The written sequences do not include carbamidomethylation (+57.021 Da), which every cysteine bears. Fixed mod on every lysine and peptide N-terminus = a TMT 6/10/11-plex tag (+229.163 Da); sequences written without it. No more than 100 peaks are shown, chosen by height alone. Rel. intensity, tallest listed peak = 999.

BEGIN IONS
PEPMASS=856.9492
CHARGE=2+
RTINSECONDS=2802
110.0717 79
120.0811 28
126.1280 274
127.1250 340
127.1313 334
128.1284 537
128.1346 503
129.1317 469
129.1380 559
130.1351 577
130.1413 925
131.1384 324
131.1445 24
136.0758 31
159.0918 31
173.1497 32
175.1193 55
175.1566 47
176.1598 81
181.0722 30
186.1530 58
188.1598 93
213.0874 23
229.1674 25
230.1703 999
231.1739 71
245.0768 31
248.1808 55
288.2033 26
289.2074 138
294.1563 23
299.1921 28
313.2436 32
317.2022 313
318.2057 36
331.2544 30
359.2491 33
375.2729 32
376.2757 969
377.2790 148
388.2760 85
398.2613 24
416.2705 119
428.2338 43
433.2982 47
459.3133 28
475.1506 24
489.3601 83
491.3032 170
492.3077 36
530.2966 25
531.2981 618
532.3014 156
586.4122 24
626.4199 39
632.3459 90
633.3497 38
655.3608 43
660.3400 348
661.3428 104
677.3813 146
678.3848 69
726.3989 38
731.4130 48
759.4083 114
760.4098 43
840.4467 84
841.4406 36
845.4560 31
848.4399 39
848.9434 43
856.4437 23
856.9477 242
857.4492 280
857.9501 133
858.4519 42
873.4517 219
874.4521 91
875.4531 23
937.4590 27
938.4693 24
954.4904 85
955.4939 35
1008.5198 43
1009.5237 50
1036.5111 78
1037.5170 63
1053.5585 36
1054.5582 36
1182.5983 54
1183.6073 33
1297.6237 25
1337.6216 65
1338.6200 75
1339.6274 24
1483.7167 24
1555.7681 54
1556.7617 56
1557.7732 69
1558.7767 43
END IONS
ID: SVDEVNYWDK
ID confidence: secure
Formula: C72[13C]8H119N15[15N]2O24
Theoretical neutral mass: 1711.8823 Da
Mass error: +0.9 ppm
Explained intensity: 89%
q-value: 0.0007
Protein: 2-oxoisovalerate dehydrogenase subunit alpha, mitochondrial (Bckdha, P50136)
Protein's organism: Mus musculus
Peak labels: reporter ion at 126.1280; reporter ion at 127.1250; reporter ion at 127.1313; reporter ion at 128.1284; reporter ion at 128.1346; reporter ion at 129.1317; reporter ion at 129.1380; reporter ion at 130.1351; reporter ion at 130.1413; reporter ion at 131.1384; reporter ion at 131.1445; immonium Y at 136.0758; immonium W at 159.0918; tag ion at 230.1703; tag ion M+1 at 231.1739; internal DE at 245.0768; a(1) at 289.2074; b(1) at 317.2022; b(1) M+1 at 318.2057; y(1)-NH3 at 359.2491; y(1) at 376.2757; y(1) M+1 at 377.2790; a(2) at 388.2760; b(2)-H2O at 398.2613; b(2) at 416.2705; y(2) at 491.3032; y(2) M+1 at 492.3077; b(3) at 531.2981; b(3) M+1 at 532.3014; a(4) at 632.3459; a(4) M+1 at 633.3497; b(4) at 660.3400; b(4) M+1 at 661.3428; y(3) at 677.3813; y(3) M+1 at 678.3848; a(5) at 731.4130; b(5) at 759.4083; b(5) M+1 at 760.4098; y(4) at 840.4467; a(6) at 845.4560; prec-NH3^2+ at 848.4399; prec-NH3^2+ M+1 at 848.9434; prec^2+ at 856.9477; prec^2+ M+1 at 857.4492; prec^2+ M+2 at 857.9501; prec^2+ M+3 at 858.4519; b(6) at 873.4517; b(6) M+1 at 874.4521; b(6) M+2 at 875.4531; y(5)-NH3 at 937.4590; y(5)-NH3 M+1 at 938.4693; y(5) at 954.4904; y(5) M+1 at 955.4939; a(7) at 1008.5198; a(7) M+1 at 1009.5237; b(7) at 1036.5111; b(7) M+1 at 1037.5170; y(6) at 1053.5585; y(6) M+1 at 1054.5582; y(7) at 1182.5983; y(7) M+1 at 1183.6073; y(8) at 1297.6237; b(9) at 1337.6216; b(9) M+1 at 1338.6200; b(9) M+2 at 1339.6274

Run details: The specimen is from Mus musculus. Recorded for this sample: strain: C57BL/6 background; material: tibialis anterior muscle; health: mixed: healthy and Duchenne muscular dystrophy models; time: 16 weeks of age; multiplexed genotypes: wild type, mdx, mdx52 (3 mice each); fraction: IEF fraction 20. The peptides result from digestion with trypsin. Tandem mass spectra were obtained on Q Exactive by means of HCD fragmentation.